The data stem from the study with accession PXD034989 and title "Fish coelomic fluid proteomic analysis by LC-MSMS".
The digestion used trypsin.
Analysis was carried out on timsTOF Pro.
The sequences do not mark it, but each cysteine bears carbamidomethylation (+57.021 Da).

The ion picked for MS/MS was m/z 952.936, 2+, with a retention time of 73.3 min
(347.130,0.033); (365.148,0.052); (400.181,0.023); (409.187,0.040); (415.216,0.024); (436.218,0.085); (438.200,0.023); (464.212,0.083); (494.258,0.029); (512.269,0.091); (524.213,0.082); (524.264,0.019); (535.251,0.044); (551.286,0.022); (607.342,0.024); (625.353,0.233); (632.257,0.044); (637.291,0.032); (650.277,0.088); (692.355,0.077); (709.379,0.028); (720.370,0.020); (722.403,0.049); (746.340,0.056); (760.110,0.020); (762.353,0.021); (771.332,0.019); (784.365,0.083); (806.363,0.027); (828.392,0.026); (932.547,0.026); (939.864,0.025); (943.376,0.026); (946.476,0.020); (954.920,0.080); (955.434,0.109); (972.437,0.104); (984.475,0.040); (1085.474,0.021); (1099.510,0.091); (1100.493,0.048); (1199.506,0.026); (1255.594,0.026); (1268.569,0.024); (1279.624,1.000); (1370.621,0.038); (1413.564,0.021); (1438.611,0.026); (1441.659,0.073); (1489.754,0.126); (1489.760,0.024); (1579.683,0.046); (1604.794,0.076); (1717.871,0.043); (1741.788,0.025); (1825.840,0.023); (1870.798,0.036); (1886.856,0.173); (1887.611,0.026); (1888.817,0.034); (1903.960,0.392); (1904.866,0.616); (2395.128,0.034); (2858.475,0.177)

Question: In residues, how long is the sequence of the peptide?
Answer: Length: 17 residues.

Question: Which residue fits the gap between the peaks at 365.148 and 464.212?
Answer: Delta = 99.064; match: valine (V) (residue mass 99.068).

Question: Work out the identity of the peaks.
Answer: {"y3 +SM[Oxidation]R": 409.187, "y4 +D": 524.213, "y5 +I": 637.291, "y6 +F": 784.365, "y8 +SI": 984.475, "y9 +D": 1099.510, "y11 +GV": 1255.594, "y12 +D": 1370.621, "y13 +A": 1441.659, "y16 +SNV": 1741.788, "b3 +YSN": 365.148, "b4 +V": 464.212, "b5 +A": 535.251, "b6 +D": 650.277, "b8 +GV": 806.363, "b12": 1268.569, "y6-CH4SO": 720.370, "y14-NH3++": 762.353, "b3-H2O": 347.130, "b6-H2O": 632.257, "a4": 436.218, "precursor": 1904.866}

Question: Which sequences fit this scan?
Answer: YSNVADGVDSIFIDSM[Oxidation]R
Certainty: 0.99